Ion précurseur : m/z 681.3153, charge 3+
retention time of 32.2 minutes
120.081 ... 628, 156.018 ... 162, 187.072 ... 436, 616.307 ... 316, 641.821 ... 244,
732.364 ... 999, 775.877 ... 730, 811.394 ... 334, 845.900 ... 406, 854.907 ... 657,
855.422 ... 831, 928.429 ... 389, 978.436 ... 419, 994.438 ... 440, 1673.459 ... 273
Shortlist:
- GEFSASPM[+15.9949]LKSGMSPEQSR - 50%
- GEFSASPMLKSGM[+15.9949]SPEQSR - 40%
Protein: Serine/arginine repetitive matrix protein 2 (SRRM2, Q9UQ35); Precursor neutral mass: 2040.924 Da
Ions assigned for the first candidate:
616.31: y5
978.44: y9
732.36: y13²⁺
775.88: y14²⁺
811.39: y15²⁺
854.91: y16²⁺
928.43: y17²⁺
187.07: b2
845.90: y16-H2O²⁺
120.08: F immonium

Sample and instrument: The sample was taken from Homo sapiens. The sample: strain: HAP1; material: cells; genotype: ADO knockout, transfected with JUNB-FLAG plasmid; health: chronic myelogenous leukemia derived cell line; treatment: non-targeting control siRNA; dose: 25 nM siRNA; medium: IMDM; extract: JUNB-FLAG immunoprecipitation (Flag-Trap), Arg-C digest. Fragmentation by HCD; spectra measured on Orbitrap Eclipse.